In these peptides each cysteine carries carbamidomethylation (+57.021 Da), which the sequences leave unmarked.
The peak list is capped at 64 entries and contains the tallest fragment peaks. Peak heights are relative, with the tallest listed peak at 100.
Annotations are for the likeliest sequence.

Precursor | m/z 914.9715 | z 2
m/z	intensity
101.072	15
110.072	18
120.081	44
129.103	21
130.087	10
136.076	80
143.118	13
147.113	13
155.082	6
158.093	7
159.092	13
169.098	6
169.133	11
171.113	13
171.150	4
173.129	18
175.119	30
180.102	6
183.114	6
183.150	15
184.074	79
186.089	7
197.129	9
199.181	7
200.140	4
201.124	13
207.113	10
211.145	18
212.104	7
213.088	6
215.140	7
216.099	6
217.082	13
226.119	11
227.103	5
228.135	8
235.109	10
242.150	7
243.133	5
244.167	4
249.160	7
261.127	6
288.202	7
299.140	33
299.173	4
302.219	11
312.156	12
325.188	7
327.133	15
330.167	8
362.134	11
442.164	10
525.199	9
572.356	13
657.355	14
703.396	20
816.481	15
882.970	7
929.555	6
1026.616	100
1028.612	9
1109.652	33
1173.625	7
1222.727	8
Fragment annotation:
- y1 +R, 175.12
- y5, 572.36
- y6 +M, 703.40
- y7 +L, 816.48
- y8 +L, 929.56
- y9 +P, 1026.62
- y10 +M[+15.9949], 1173.63
- b2 +YY, 327.13
- b3 +D, 442.16
- y1-17, 158.09
- y10-64, 1109.65
- b4-18, 525.20
- a2, 299.14
- p-64^2, 882.97
- internal-DTL-18, 312.16
- internal-DTL, 330.17
- imm Q, 101.07
- imm Y, 136.08
Candidates:
  YYDTLM[+15.9949]PLLMGVLQR (very strong)
Molecular formula: C83H133N19O23S2; Matched intensity: 44%; Bonds covered: 9 of 14; Species: Neurospora crassa; Observed mass: 1827.928 Da

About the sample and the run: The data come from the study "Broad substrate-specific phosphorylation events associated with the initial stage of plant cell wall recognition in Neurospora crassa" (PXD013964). Biological source: Neurospora crassa. Digestion: trypsin. MS/MS acquired on Q Exactive.